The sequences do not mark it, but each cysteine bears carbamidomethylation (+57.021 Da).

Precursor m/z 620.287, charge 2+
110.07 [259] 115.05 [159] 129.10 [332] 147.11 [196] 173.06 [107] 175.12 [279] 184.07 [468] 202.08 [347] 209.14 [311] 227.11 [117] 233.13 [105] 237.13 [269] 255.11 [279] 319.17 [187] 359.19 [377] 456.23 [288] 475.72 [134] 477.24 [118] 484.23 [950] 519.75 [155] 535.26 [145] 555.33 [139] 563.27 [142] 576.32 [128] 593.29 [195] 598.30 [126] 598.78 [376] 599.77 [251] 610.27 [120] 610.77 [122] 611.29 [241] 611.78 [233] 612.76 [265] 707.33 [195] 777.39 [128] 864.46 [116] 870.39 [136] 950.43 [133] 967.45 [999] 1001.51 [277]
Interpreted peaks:
175.12 y1
319.17 y3
456.23 y4
593.29 y5
707.33 y6
870.39 y7
967.45 y8
484.23 y8++
519.75 y9++
563.27 y10++
115.05 b1
202.08 b2
950.43 y8-NH3
475.72 y8-NH3++
184.07 b2-H2O
255.11 b3-H2O
110.07 imm H
Peptide matches:
1. [+43.0058]-ASAPYNHHGSR	99%
Formula: C51H74N20O17; Intensity explained: 54%; Measured neutral mass: 1238.559 Da; Residues the ladder does not order: G9-S10

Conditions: Sample species: Homo sapiens. Sample conditions: material: cell line; strain: KURAMOCHI. Digest: trypsin. The technique used to fragment the peptides was HCD.